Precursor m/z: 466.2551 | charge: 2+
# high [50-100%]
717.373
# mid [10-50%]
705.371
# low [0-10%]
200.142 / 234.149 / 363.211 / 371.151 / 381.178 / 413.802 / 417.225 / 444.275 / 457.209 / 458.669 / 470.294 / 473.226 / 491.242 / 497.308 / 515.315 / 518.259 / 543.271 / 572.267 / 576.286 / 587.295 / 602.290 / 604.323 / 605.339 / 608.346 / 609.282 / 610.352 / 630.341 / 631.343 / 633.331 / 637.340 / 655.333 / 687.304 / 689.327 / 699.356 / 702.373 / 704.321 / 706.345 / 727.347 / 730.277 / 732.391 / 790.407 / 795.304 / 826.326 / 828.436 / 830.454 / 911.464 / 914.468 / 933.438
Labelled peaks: 371.151 -> int SDAP; 444.275 -> y4; 497.308 -> y5-H2O; 515.315 -> y5; 630.341 -> y6; 699.356 -> y7-H2O; 717.373 -> y7; 830.454 -> y8
Assignment: TISDAPLSK
Estimated confidence: 99%
Also possible: none
Modified residues: none
Chemical formula: C40H70N10O15
Theoretical neutral mass: 930.5022 Da
Error: -7.0 ppm
Bond coverage: 5 of 8
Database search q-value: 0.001
Protein: Aconitate hydratase, mitochondrial (PDIGIT_LOCUS11642, A0A9W4UKW9)
Protein positions: 22-30
Order not fixed by the main ion series: P6-K9

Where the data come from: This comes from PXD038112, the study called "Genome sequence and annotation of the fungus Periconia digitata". Sample organism: Periconia digitata. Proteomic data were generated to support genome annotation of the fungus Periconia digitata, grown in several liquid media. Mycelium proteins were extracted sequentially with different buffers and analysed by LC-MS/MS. The sample: strain: Y3 (CNCM I-4278); material: mycelium. The proteins underwent trypsin digestion. Acquisition instrument: timsTOF Pro.